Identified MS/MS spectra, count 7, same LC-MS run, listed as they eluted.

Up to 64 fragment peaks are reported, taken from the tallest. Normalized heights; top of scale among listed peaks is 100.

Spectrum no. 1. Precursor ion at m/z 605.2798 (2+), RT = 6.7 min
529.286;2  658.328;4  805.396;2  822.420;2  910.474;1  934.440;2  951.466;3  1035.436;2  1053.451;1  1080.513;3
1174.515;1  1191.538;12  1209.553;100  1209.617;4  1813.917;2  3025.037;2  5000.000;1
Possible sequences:
  EEEFENTRR: 0.90
Formula: C49H76N16O20
Precursor mass error: +2.4 ppm
Bonds covered: 4 of 8
Neutral mass: 1208.545 Da
Peaks accounted for: 1209.55 precursor; 658.33 y5-NH3; 951.47 y7; 1080.51 y8; 805.40 y6-NH3; 822.42 y6; 529.29 y4-NH3; 934.44 y7-NH3; 1035.44 b8

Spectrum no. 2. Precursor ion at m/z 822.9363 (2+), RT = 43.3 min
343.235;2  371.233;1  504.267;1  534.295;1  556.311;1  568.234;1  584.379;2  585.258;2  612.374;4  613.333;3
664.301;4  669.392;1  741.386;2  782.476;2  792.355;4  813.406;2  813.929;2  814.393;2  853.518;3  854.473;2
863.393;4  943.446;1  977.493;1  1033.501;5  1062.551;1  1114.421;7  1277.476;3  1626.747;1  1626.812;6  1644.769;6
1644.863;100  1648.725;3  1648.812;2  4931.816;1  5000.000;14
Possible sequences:
  KLEQLGIAGAC[Carbamidomethyl]IEDK: 0.99
Formula: C70H121N19O24S
Precursor mass error: +1.7 ppm
Bonds covered: 7 of 14
Neutral mass: 1643.858 Da
Peaks accounted for: 1644.86 precursor; 1033.50 y10; 863.39 y8; 612.37 b5; 792.36 y7; 664.30 y5; 853.52 b8; 782.48 b7; 813.93 precursor-H2O(2+); 343.24 a3; 584.38 a5; 669.39 b6; 504.27 y4; 371.23 b3

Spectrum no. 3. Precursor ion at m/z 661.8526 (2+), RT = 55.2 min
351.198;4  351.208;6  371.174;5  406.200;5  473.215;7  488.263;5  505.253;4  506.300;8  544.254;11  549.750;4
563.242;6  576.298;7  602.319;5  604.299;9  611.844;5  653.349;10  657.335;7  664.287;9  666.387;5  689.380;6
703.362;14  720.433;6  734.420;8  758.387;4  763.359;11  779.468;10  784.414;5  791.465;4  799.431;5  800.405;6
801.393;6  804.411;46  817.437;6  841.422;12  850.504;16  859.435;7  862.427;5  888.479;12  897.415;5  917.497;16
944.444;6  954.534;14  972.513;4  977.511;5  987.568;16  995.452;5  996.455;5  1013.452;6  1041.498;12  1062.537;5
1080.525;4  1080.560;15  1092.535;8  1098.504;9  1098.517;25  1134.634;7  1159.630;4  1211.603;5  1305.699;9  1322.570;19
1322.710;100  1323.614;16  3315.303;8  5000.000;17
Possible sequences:
  YSALAQIADSVGK: 0.90
Formula: C58H95N15O20
Precursor mass error: +2.2 ppm
Bonds covered: 6 of 12
Neutral mass: 1321.691 Da
Peaks accounted for: 888.48 y9; 576.30 y6; 800.41 y8-NH3; 689.38 y7; 817.44 y8; 799.43 y8-H2O; 505.25 y5; 1159.63 y12

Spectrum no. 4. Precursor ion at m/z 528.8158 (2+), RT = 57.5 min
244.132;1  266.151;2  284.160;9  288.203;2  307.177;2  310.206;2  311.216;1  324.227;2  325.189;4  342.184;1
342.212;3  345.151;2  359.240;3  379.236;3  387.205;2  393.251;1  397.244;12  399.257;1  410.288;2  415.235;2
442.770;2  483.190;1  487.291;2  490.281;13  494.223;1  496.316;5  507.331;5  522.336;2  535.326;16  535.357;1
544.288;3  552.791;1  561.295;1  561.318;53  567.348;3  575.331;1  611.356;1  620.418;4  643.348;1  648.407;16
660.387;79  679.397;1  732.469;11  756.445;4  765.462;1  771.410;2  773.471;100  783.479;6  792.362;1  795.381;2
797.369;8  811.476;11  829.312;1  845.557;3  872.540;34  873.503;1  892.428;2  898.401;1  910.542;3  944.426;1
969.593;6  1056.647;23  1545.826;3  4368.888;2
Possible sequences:
  SPVLVAMALR: 0.99
Formula: C47H85N13O12S
Precursor mass error: +0.9 ppm
Bonds covered: 8 of 9
Neutral mass: 1055.617 Da
Peaks accounted for: 773.47 y7; 660.39 y6; 561.32 y5; 872.54 y8; 490.28 y4; 397.24 b4; 284.16 b3; 969.59 y9; 496.32 b5; 756.45 y7-NH3; 544.29 y5-NH3; 567.35 b6; 379.24 b4-H2O; 342.21 y3-NH3; 359.24 y3; 266.15 b3-H2O; 288.20 y2; 387.21 AMAL internal; 415.24 LVAM internal; 611.36 PVLVAM internal

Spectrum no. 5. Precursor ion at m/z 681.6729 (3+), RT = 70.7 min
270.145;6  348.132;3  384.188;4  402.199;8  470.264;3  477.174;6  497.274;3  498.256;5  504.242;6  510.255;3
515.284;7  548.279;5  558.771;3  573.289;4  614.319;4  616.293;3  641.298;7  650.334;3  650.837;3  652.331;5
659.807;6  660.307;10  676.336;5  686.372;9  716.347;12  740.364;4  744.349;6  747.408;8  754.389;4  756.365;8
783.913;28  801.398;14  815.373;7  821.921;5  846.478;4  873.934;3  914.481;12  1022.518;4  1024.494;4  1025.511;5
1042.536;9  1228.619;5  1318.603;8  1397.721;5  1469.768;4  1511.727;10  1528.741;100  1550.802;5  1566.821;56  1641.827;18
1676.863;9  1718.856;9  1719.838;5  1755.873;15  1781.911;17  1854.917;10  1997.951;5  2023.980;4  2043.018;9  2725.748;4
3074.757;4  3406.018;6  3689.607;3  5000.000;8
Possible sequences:
  TC[Carbamidomethyl]SQPAVAWQLDLFGHGR: 0.99
Formula: C90H135N27O26S
Precursor mass error: +8.6 ppm
Bonds covered: 10 of 17
Neutral mass: 2041.997 Da
Peaks accounted for: 1566.82 y14; 783.91 y14(2+); 1781.91 y16; 801.40 y7; 914.48 y8; 686.37 y6; 1042.54 y9; 1676.86 y15-H2O; 815.37 b8; 477.17 b4; 1228.62 y10; 1025.51 y9-NH3; 384.19 SQPA internal; 573.29 y5; 1469.77 y13; 470.26 QLDL internal; 650.84 y11(2+) isotope; 650.33 y11(2+)
Looks chimeric with: STVNLPISDTNFLHDVDR, 3+, precursor 681.68. Ions: 402.20 b4; 504.24 y4; 515.28 b5; 641.30 y5; 754.39 y6; 1318.60 y11; 1528.74 y13; 1641.83 y14; 1755.87 y15

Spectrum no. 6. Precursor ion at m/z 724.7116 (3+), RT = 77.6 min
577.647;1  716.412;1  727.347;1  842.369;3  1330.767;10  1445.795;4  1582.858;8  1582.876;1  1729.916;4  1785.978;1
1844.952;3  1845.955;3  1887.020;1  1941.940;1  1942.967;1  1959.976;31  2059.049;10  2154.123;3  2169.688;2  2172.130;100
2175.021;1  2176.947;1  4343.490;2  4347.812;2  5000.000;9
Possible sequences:
  LVDDFHDFRPTILTMVPR: 0.90
Formula: C99H154N26O27S
Precursor mass error: -3.1 ppm
Bonds covered: 8 of 17
From protein: long-chain-fatty-acid--CoA ligase (BJG266_LOCUS48536, A0A815Z7Z1)
Position in protein: 294-311
Neutral mass: 2171.113 Da
Peaks accounted for: 2172.13 precursor; 1959.98 y16; 2059.05 y17; 1330.77 y11; 1582.86 y13; 1729.92 y14; 1445.80 y12; 1845.96 y15 isotope; 1844.95 y15; 842.37 b7; 727.35 b6; 716.41 y6; 1942.97 y16-NH3

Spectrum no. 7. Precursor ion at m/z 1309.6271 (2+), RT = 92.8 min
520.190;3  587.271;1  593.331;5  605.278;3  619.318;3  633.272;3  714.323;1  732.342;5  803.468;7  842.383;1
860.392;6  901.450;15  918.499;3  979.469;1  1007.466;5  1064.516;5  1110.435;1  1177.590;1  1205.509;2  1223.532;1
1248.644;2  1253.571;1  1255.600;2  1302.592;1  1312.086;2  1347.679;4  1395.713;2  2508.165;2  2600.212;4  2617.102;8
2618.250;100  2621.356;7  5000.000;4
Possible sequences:
  TSTDDIVQFTYGGDSLDPIFLEGK: 0.90
Formula: C117H176N26O42
Precursor mass error: -1.5 ppm
Bonds covered: 9 of 23
Neutral mass: 2617.240 Da
Peaks accounted for: 2618.25 precursor; 803.47 y7; 860.39 b8; 593.33 y5; 732.34 b7; 1007.47 b9; 1347.68 y13; 605.28 a6; 633.27 b6; 918.50 y8; 520.19 b5; 714.32 b7-H2O; 979.47 a9; 842.38 b8-H2O; 1253.57 b11-H2O

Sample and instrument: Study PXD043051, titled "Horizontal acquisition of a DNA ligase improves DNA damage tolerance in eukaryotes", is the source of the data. The sample was obtained from Adineta vaga. The sample: material: whole animal soluble protein extract. Digestion of the proteins employed trypsin. The experiment used timsTOF Pro as its mass spectrometer.